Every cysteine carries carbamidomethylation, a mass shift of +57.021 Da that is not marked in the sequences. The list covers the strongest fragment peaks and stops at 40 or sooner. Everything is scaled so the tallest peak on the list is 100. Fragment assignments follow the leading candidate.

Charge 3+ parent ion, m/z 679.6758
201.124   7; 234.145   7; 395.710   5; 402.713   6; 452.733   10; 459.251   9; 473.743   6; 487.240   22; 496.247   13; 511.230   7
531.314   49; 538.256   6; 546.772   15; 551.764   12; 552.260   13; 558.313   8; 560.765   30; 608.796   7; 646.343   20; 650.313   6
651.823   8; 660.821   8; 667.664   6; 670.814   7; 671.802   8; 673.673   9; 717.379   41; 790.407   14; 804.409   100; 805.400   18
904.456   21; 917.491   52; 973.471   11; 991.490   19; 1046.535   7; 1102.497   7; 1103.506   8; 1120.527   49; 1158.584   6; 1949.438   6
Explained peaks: 234.145 [y2], 531.314 [y5], 646.343 [y6], 717.379 [y7], 804.409 [y8], 402.713 [y8(2+)], 917.491 [y9], 459.251 [y9(2+)], 1046.535 [y10], 790.407 [b7], 395.710 [b7(2+)], 904.456 [b8], 452.733 [b8(2+)], 991.490 [b9], 496.247 [b9(2+)], 1120.527 [b10], 560.765 [b10(2+)], 660.821 [b12(2+)], 973.471 [b9-18], 487.240 [b9-18(2+)], 1103.506 [b10-17], 551.764 [b10-18(2+)], 552.260 [b10-17(2+)], 608.796 [b11-17(2+)], 651.823 [b12-18(2+)], 673.673 [prec-18(3+)], 201.124 [int. LS]
Putative IDs:
1) VPIHDVENSELSADPSLSK 0.99
Modifications: none
Chemical formula: C87H141N23O33
Calculated mass: 2036.0062 Da
Intensity explained: 84%
Bonds covered: 9 of 18
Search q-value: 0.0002
Measured neutral mass: 2036.006 Da

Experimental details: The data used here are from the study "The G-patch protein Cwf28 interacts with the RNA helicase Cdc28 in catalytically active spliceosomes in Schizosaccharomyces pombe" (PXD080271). Species: Schizosaccharomyces pombe. Tandem affinity purification of Cwf28-TAP complexes; DTT reduction, iodoacetamide alkylation, overnight trypsin digestion, C18 microtip cleanup; nanoLC C18 60-min gradient on Orbitrap Elite, DDA Top15 HCD; technical duplicates; MaxQuant iBAQ. Conditions of this sample: strain: h- cwf28-TAP::KanMX4; genotype: Cwf28 C-terminally TAP-tagged; material: tandem affinity purification eluate from cells; treatment: bait: Cwf28-TAP; medium: YE + 5S, 32 °C; extract: tandem affinity purification, tryptic digest. Digestion enzyme: trypsin. Peptides were fragmented with HCD and the spectra were recorded on LTQ Orbitrap Elite.